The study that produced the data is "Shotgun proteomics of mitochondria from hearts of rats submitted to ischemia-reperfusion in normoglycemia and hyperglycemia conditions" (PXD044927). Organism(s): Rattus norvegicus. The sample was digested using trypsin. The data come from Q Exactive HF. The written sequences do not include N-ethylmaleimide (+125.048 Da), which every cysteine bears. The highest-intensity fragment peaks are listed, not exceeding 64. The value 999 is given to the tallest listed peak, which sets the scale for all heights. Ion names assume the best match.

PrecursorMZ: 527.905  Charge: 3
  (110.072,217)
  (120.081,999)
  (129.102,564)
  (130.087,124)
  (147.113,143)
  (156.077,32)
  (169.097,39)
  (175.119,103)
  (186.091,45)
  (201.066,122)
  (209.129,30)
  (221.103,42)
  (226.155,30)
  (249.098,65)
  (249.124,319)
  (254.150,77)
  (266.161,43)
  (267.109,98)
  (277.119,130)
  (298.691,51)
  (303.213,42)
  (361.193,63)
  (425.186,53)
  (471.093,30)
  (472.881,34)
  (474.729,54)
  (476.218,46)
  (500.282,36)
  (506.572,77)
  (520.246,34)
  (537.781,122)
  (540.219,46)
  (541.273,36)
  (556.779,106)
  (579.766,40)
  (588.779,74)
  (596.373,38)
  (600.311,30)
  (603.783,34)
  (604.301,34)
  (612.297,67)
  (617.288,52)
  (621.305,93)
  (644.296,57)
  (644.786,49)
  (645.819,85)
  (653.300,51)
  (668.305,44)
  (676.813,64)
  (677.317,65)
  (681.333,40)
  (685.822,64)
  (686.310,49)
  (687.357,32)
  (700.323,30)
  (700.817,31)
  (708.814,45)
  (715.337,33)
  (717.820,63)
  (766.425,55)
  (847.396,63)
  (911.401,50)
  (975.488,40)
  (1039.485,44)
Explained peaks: 147.113 y1, 425.186 y3, 540.219 y4, 668.305 y5, 911.401 y7, 1039.485 y8, 520.246 y8 2+, 588.779 y9 2+, 653.300 y10 2+, 717.820 y11 2+, 277.119 b2, 644.786 b10 2+, 129.102 y1-H2O, 130.087 y1-NH3, 361.193 y3-CH4SO, 476.218 y4-CH4SO, 847.396 y7-CH4SO, 975.488 y8-CH4SO, 556.779 y9-CH4SO 2+, 579.766 y9-H2O 2+, 621.305 y10-CH4SO 2+, 644.296 y10-H2O 2+, 685.822 y11-CH4SO 2+, 708.814 y11-H2O 2+, 249.124 a2, 506.572 parent-CH4SO 3+, 249.098 internal-EH-H2O, 266.161 internal-HK, 267.109 internal-EH, 500.282 internal-KNEK, 110.072 imm H, 120.081 imm F
Proposed peptide: FEEHKNEKDMM(ox)K
Reliability: 85%
Alternatives: FEEHKNEKDM(ox)MK (confidence 15%)
Mods: oxidation on M11
Theoretical neutral mass: 1580.6963 Da
Intensity explained: 71%
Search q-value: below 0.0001
Source protein: NADH dehydrogenase [ubiquinone] 1 beta subcomplex subunit 9 (Ndufb9, B5DER0)
Protein's organism: Rattus norvegicus
Precursor neutral mass: 1580.693 Da